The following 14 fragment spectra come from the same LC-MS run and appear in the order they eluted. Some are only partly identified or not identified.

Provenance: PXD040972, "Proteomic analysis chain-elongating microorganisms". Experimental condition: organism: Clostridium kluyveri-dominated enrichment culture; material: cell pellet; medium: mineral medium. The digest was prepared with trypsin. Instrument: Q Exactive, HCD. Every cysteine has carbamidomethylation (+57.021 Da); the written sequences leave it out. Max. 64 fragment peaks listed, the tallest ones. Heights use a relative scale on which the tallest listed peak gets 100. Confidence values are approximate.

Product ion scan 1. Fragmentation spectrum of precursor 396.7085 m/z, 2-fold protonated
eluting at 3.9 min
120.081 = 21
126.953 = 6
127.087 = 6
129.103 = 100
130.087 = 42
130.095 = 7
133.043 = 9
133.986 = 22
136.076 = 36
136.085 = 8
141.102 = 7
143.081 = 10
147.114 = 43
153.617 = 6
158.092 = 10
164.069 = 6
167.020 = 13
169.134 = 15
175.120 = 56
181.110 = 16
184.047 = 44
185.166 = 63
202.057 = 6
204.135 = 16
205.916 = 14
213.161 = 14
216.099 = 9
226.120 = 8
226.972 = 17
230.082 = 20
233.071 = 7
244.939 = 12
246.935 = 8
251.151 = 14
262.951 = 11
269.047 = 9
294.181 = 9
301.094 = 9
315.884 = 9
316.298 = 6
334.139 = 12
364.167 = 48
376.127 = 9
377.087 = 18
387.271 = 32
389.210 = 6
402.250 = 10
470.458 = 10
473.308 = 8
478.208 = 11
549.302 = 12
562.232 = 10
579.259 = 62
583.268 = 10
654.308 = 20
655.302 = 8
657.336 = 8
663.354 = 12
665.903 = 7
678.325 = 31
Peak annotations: y1+ (147.11); y2+ (204.14); y3+ (364.17); y4+ (478.21); y5+ (579.26); y6+ (678.33); b2+ (213.16); y1-H2O+ (129.10); y1-NH3+ (130.09); y5-NH3+ (562.23); a2+ (185.17); int. TNC (376.13); imm C(cam) (133.04)
Peptide: IVTNCGK with an M+1 precursor
Conf.: 0.99
Close rivals: n/a
Modifications: only the fixed ones; Molecular formula: C32H58N10O11S

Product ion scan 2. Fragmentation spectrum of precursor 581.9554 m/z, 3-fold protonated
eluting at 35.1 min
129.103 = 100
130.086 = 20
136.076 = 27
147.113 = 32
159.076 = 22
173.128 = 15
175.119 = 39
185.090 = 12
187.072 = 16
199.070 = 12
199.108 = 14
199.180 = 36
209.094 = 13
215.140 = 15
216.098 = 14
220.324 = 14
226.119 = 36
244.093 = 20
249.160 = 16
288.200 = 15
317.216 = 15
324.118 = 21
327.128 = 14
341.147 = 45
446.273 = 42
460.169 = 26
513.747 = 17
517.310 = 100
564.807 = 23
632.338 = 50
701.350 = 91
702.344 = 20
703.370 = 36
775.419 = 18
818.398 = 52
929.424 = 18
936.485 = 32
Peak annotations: y1+ (175.12); y2+ (288.20); y4+ (446.27); y5+ (517.31); y6+ (632.34); y7+ (703.37); y8+ (818.40); b7+ (701.35); y9-NH3+ (929.42); y10-NH3++ (513.75); b4-NH3++ (199.11); int. GT (159.08); int. DA (187.07); int. TI (215.14); int. QD-CO (216.10); int. PQ (226.12); int. QD (244.09); int. DPQ (341.15)
Peptide: KIN(deam)GATDPQDADAGTIR
Conf.: 0.90
Close rivals: n/a
Modifications: deamidation on N3; Molecular formula: C71H118N22O29; Precursor error: +0.5 ppm

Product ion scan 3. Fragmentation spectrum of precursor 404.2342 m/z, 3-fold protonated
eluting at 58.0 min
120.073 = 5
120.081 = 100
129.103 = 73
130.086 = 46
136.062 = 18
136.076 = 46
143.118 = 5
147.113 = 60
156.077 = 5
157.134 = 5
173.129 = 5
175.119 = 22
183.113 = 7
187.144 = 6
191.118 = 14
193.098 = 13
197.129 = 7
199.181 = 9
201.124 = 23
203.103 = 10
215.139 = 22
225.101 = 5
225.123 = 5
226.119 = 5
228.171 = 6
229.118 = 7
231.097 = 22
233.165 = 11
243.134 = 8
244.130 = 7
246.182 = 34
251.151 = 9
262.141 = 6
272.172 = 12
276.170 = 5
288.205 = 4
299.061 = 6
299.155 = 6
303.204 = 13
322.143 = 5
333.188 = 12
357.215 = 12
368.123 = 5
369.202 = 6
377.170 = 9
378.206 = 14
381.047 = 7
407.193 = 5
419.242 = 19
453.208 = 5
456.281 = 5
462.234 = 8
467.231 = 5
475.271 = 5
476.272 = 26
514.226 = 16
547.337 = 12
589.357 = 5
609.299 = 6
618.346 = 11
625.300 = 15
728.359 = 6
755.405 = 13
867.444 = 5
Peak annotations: y1+ (147.11); y2+ (246.18); y3+ (303.20); y6+ (618.35); y7+ (755.41); y7++ (378.21); b2+ (229.12); y1-H2O+ (129.10); y1-NH3+ (130.09); y2-H2O+ (228.17); y7-H2O++ (369.20); a2+ (201.12); int. HSLD (453.21)
Peptide: VELIHSLDGVK with an M+1 precursor
Conf.: 0.99
Close rivals: n/a
Modifications: none; Molecular formula: C54H92N14O17

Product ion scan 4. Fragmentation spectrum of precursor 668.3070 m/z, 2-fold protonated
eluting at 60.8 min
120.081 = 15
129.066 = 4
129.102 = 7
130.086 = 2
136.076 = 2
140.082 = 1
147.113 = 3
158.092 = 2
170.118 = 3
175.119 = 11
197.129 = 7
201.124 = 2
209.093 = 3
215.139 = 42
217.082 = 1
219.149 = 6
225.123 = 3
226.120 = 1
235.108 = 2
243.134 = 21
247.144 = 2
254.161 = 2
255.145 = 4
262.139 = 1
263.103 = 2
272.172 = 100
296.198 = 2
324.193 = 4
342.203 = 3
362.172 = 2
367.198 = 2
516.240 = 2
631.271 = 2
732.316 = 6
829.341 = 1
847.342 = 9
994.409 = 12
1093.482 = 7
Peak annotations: y1+ (175.12); y2+ (272.17); y4+ (516.24); y5+ (631.27); y6+ (732.32); y7+ (847.34); y8+ (994.41); y9+ (1093.48); b2+ (243.13); b3+ (342.20); y1-NH3+ (158.09); y2-H2O+ (254.16); y2-NH3+ (255.15); b2-H2O+ (225.12); b3-H2O+ (324.19); a2+ (215.14); int. DT (217.08); int. VF-CO (219.15); int. FD-CO (235.11); int. VF (247.14); int. FD (263.10); int. VFD (362.17); imm F (120.08)
Peptide: E(me)VVFDTDEDPR
Conf.: 0.90
Close rivals: n/a
Modifications: methylation on E1; Molecular formula: C57H86N14O23; Precursor error: +0.3 ppm

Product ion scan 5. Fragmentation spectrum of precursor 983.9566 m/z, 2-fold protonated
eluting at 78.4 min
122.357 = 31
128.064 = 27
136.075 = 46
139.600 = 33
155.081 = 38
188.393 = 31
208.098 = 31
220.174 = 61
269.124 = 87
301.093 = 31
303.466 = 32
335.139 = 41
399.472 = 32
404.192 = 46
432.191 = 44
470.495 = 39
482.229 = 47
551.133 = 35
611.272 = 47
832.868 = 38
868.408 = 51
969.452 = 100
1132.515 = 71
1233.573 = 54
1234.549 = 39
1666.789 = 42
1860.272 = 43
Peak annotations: y4+ (482.23); y5+ (611.27); y8+ (868.41); y9+ (969.45); y10+ (1132.52); y11+ (1233.57); y15++ (832.87); int. PGN (269.12); int. GNY (335.14); int. PGNY (432.19); imm Y (136.08)
Peptide: TSIPGNYTYTGTVEGYDK with an M+1 precursor
Conf.: 0.90
Close rivals: n/a
Modifications: none; Molecular formula: C87H128N20O32

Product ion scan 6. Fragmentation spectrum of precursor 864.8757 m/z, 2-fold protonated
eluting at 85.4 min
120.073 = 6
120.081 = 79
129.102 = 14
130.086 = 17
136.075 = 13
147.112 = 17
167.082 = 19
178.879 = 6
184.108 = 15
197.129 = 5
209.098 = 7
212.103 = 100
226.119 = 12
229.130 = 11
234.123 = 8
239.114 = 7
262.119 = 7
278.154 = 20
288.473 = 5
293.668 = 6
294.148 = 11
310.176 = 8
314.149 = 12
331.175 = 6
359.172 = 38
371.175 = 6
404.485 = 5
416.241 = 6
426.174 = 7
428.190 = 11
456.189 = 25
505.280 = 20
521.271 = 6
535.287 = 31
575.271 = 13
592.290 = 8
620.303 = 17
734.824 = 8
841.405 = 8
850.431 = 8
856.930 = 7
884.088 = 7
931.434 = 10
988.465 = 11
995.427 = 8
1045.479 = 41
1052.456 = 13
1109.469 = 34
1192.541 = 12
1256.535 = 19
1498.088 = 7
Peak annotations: y1+ (147.11); y2+ (278.15); y4+ (505.28); y5+ (620.30); y9+ (995.43); y10+ (1052.46); y12+ (1256.54); b3+ (262.12); b4+ (359.17); y1-H2O+ (129.10); y1-NH3+ (130.09); y9-CH4SO+ (931.43); y11-CH4SO+ (1045.48); y12-CH4SO+ (1192.54); b5-NH3+ (456.19); a3+ (234.12); a4+ (331.18); int. PN-CO (184.11); int. PN (212.10); imm F (120.08)
Peptide: GGFPNFGGGGNM(ox)N(deam)NLMK
Conf.: 0.90
Close rivals: n/a
Modifications: oxidation on M12 and deamidation on N13; Molecular formula: C73H109N21O24S2; Precursor error: -1.6 ppm

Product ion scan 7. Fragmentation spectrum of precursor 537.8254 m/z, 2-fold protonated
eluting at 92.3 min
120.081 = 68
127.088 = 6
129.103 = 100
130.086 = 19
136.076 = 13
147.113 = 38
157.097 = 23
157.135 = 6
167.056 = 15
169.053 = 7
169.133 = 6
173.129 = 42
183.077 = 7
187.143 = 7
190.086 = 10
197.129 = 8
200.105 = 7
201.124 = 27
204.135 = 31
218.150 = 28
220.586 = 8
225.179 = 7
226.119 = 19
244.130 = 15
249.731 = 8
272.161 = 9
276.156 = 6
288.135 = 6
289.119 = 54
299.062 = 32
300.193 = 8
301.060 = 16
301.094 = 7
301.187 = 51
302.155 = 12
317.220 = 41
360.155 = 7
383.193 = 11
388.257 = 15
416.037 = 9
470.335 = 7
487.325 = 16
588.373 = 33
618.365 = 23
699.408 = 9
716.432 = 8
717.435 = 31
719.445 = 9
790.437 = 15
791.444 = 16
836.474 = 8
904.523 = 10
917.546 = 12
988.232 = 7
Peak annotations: y1+ (147.11); y2+ (204.14); y3+ (317.22); y5+ (487.33); y6+ (618.37); y7+ (717.44); y9+ (917.55); b2+ (157.10); b3+ (244.13); y1-NH3+ (130.09); y3-NH3+ (300.19); b3-H2O+ (226.12); a2+ (129.10); int. MGI (302.16)
Peptide: GVSIVMGIIGK with an M+1 precursor
Conf.: 0.99
Close rivals: n/a
Modifications: none; Molecular formula: C48H88N12O13S

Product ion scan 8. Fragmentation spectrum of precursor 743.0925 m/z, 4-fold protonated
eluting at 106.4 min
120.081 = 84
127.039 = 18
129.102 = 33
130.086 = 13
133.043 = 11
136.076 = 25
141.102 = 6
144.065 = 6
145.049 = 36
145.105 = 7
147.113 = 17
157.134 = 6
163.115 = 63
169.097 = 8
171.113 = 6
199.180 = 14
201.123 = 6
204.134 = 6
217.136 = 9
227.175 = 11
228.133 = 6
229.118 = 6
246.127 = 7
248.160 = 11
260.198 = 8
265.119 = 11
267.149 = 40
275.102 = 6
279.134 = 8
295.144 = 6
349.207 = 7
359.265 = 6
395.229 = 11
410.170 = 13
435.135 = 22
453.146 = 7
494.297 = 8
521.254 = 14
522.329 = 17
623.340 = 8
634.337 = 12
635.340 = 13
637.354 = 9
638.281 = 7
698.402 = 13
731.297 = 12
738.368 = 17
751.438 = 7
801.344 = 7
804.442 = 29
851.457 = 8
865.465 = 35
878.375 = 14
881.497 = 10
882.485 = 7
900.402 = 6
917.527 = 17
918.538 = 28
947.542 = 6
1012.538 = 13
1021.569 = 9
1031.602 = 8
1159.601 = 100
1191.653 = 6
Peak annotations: y1+ (147.11); y2+ (248.16); y3+ (395.23); y4+ (494.30); y5+ (623.34); y6+ (738.37); y7+ (851.46); y9+ (1021.57); b6+ (731.30); b7+ (878.38); y1-H2O+ (129.10); y1-NH3+ (130.09); imm F (120.08); imm Y (136.08)
Peptide: DTERDNFM(ox)TAEEAKEYGLIDEVFTK with an M+2 precursor
Conf.: 0.90
Close rivals: n/a
Modifications: oxidation on M8; Molecular formula: C128H195N31O48S

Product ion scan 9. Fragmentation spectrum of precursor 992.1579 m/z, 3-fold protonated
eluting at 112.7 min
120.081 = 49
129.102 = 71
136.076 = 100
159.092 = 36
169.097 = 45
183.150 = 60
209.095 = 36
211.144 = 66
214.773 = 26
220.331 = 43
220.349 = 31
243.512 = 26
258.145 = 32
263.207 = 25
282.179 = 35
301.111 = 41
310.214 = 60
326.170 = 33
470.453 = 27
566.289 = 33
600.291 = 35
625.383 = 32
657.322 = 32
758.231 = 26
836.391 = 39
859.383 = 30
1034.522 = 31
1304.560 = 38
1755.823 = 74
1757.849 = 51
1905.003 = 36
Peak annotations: y5+ (600.29); y6+ (657.32); y12+ (1304.56); y17+ (1755.82); b3+ (258.15); b10+ (859.38); y1-H2O+ (129.10); int. PAI (282.18); int. PIV (310.21); imm F (120.08)
Peptide: TGVSMAGGTPIVFPAIAVCDGIAMGHQGMK with an M+1 precursor
Conf.: 0.60
Close rivals: other [0.40]

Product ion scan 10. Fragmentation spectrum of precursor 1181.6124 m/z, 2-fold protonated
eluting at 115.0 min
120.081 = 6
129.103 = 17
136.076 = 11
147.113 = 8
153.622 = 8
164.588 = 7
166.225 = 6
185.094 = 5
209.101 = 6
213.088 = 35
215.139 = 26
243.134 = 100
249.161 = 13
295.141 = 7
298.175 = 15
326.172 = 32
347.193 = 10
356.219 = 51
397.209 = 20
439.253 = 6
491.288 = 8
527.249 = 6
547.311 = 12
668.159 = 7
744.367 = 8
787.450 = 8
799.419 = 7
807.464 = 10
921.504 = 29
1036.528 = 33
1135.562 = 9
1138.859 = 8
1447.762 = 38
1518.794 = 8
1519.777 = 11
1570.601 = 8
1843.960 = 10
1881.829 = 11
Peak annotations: y1+ (147.11); y3+ (347.19); y5+ (547.31); y7+ (807.46); y8+ (921.50); y9+ (1036.53); y13+ (1447.76); y14+ (1518.79); y17+ (1843.96); b2+ (243.13); b3+ (356.22); y1-H2O+ (129.10); a2+ (215.14); int. PD-CO (185.09); int. PD (213.09); int. PDI (326.17); int. PDIA (397.21); int. PNTVN(deam) (527.25); imm F (120.08); imm Y (136.08)
Peptide: IELYPDIAPNTVN(deam)NFISLAEK
Conf.: 0.95
Close rivals: n/a
Modifications: deamidation on N13; Molecular formula: C108H168N24O35; Precursor error: -0.1 ppm

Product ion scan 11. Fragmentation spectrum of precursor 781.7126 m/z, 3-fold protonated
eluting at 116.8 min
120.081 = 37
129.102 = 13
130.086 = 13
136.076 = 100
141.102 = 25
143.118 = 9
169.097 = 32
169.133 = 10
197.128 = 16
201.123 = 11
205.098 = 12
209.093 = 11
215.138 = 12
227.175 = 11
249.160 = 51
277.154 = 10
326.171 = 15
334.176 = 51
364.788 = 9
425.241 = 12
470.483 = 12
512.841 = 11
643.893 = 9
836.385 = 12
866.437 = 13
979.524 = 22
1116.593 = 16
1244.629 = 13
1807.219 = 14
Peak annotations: y7+ (866.44); y8+ (979.52); y9+ (1116.59); y11+ (1244.63); b2+ (277.15); b3+ (334.18); a2+ (249.16); imm Y (136.08)
Peptide: YLGNVYLCDAGHLEVQYTAR with an M+1 precursor
Conf.: 0.90
Close rivals: n/a
Modifications: only the fixed ones; Molecular formula: C104H156N28O32S

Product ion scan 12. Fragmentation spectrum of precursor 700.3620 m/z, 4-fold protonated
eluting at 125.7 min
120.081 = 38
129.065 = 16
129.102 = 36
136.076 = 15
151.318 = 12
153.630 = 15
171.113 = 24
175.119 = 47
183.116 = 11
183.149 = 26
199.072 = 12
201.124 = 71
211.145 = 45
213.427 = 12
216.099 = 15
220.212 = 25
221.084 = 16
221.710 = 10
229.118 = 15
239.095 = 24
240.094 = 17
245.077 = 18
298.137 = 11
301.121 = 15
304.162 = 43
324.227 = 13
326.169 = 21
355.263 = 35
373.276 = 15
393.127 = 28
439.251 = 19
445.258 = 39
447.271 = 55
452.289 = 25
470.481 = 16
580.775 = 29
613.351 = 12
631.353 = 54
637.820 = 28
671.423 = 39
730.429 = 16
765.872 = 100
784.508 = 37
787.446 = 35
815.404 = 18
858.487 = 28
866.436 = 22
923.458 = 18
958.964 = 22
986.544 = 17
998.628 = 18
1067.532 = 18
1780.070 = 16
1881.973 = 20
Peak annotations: y1+ (175.12); y2+ (304.16); y10++ (580.78); y14++ (765.87); y15++ (815.40); y17++ (923.46); y18++ (958.96); b2+ (229.12); b3+ (326.17); b4+ (439.25); a2+ (201.12); int. LPL (324.23); int. PLIQ (452.29)
Peptide: DLPLIQSLADTVGAELGCSRPVAEER with an M+2 precursor
Conf.: 0.90
Close rivals: n/a
Modifications: only the fixed ones; Molecular formula: C118H198N34O42S

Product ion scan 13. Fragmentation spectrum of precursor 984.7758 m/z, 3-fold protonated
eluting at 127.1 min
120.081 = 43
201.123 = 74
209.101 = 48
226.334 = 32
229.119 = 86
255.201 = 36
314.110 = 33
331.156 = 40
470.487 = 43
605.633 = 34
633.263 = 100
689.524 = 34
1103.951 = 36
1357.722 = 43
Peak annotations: y5+ (633.26); b2+ (229.12); a2+ (201.12); int. AH (209.10); imm F (120.08)
Peptide: DLIADSTEAMAMAHAFDALVM(ox)VPNCDK
Conf.: 0.25
Close rivals: DLIADSTEAM(ox)AMAHAFDALVMVPNCDK [0.15]; DLIADSTEAMAM(ox)AHAFDALVMVPNCDK [0.15]; other [0.45]
The peaks do not settle the modification site.

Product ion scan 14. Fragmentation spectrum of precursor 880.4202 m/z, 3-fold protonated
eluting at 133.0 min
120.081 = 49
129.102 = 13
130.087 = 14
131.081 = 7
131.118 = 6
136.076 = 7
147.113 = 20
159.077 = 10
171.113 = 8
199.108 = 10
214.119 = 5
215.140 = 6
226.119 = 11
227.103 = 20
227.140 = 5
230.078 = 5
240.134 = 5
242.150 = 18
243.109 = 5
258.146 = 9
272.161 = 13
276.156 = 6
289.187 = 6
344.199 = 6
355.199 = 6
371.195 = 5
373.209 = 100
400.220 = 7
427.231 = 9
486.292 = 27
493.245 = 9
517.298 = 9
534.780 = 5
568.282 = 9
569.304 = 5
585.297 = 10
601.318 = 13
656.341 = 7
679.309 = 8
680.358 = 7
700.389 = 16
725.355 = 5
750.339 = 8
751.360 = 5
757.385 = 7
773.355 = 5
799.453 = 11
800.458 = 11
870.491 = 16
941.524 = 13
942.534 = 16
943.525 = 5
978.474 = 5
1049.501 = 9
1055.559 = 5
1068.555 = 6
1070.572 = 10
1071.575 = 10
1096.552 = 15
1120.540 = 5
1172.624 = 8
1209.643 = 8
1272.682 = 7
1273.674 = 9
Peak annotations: y1+ (147.11); y4+ (493.25); y6+ (679.31); y7+ (750.34); y9+ (978.47); y10+ (1049.50); y11+ (1120.54); b8+ (773.36); y1-H2O+ (129.10); y1-NH3+ (130.09)
Peptide: MN(deam)GEAIGVIETIGMTAAVEAADSCVK with an M+1 precursor
Conf.: 0.90
Close rivals: n/a
Modifications: deamidation on N2; Molecular formula: C109H184N28O41S3